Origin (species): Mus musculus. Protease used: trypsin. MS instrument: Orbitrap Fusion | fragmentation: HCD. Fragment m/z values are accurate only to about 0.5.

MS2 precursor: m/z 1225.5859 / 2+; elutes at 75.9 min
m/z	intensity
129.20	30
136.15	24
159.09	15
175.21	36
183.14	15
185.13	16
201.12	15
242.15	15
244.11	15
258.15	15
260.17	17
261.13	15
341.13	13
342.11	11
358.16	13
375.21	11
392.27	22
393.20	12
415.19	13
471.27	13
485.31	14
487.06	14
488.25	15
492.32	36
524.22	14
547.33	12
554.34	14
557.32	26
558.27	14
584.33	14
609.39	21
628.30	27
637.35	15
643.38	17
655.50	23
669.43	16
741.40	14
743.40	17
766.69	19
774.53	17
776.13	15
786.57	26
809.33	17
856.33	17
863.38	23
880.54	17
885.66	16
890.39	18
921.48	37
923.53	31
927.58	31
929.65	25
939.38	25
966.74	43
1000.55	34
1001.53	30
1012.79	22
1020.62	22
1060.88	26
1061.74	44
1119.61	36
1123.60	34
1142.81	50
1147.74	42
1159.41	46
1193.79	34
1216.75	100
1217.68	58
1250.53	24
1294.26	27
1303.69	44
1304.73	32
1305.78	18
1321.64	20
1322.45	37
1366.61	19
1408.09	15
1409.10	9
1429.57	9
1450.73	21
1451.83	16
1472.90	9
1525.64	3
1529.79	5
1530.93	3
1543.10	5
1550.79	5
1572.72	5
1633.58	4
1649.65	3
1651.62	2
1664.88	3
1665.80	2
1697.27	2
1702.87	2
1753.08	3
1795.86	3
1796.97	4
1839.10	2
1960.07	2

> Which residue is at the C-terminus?
Arginine, i.e. R.

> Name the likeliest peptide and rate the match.
- LSETSHMDVFSPVVGSGIDVMSR (0.99)

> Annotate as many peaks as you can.
175.21 = y1, 183.14 = b2-H2O, 201.12 = b2, 375.21 = y3-H2O, 492.32 = y4, 637.35 = b6-H2O, 655.50 = b6, 786.57 = b7, 921.48 = y9, 1000.55 = b9, 1020.62 = y10, 1119.61 = y11, 1147.74 = b10, 1303.69 = y13, 1304.73 = y13+i, 1450.73 = y14, 1451.83 = y14+i, 1529.79 = b14, 1530.93 = b14+i, 1664.88 = y16, 1665.80 = y16+i, 1702.87 = a17, 1795.86 = y17, 1796.97 = y17+i

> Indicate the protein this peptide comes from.
HAUS augmin-like complex, subunit 6 (Haus6, Q6NV99), residues 698 to 720; the same sequence is also encoded elsewhere (other genes: 1).

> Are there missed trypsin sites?
No.

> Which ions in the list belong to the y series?
y1, y4, y9, y10, y11, y13, y14, y16 and y17.

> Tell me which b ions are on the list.
b2, b6, b7, b9, b10 and b14.